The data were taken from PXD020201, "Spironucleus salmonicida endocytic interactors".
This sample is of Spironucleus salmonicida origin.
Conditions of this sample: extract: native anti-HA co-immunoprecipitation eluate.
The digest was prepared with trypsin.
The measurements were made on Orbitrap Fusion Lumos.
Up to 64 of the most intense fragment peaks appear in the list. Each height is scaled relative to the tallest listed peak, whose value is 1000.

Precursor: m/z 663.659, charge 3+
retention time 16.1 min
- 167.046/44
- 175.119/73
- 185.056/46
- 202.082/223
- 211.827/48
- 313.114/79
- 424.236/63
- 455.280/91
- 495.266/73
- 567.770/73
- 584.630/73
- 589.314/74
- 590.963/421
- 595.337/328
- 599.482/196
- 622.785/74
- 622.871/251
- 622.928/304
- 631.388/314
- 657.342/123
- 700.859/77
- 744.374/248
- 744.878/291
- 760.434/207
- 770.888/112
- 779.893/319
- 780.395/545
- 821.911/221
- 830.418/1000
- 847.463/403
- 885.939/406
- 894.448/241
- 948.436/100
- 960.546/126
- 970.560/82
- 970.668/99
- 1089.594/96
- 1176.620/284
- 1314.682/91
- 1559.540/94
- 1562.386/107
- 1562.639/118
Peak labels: y1 (175.119); b2-NH3 (185.056); b2 (202.082); b3-NH3 (313.114); y7 2+ (424.236); y5 (631.388); y11 2+ (657.342); y12 2+ (700.859); y13 2+ (744.374); y13 2+ isotope (744.878); y6 (760.434); y14-H2O 2+ (770.888); y14 2+ (779.893); y14 2+ isotope (780.395); y15-NH3 2+ (821.911); y15 2+ (830.418); y7 (847.463); y16-NH3 2+ (885.939); y16 2+ (894.448); y8 (960.546); y9 (1089.594); y10 (1176.620)
ID: SNQTASSHSELSESLQKR
Confidence: very high
Other contenders: nothing close
PTMs: none | Explained intensity: 67% | Bond coverage: 13 of 17 | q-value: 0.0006 | Protein: KH domain-containing protein (SS50377_17895, V6LE74) | Protein's organism: Spironucleus salmonicida | Neutral mass: 1987.955 Da | Order not fixed by the main ion series: S1-N2, S14-K17